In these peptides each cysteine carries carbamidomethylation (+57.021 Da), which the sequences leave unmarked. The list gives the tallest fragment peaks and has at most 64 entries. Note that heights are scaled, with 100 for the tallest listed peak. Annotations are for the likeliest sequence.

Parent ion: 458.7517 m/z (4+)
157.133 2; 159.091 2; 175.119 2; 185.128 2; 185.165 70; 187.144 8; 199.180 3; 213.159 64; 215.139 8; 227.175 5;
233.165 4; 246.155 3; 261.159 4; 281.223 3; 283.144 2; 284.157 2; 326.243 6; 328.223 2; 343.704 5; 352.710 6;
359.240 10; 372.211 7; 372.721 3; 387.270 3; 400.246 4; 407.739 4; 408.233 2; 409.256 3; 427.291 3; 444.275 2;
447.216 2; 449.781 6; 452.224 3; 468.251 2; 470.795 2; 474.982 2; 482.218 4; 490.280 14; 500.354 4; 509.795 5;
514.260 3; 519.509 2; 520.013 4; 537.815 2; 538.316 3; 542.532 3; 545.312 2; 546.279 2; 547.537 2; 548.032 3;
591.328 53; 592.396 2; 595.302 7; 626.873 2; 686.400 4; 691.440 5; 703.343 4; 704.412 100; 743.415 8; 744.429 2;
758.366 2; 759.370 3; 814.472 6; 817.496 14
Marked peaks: none made
Peptide: no reliable match
Measured neutral mass: 1830.978 Da

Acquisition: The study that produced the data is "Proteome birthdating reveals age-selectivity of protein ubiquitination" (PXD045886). Origin (species): Homo sapiens. Conditions of this sample: treatment: vehicle (DMSO). The proteins had been digested by trypsin. Data were collected with HCD fragmentation on Orbitrap Fusion Lumos.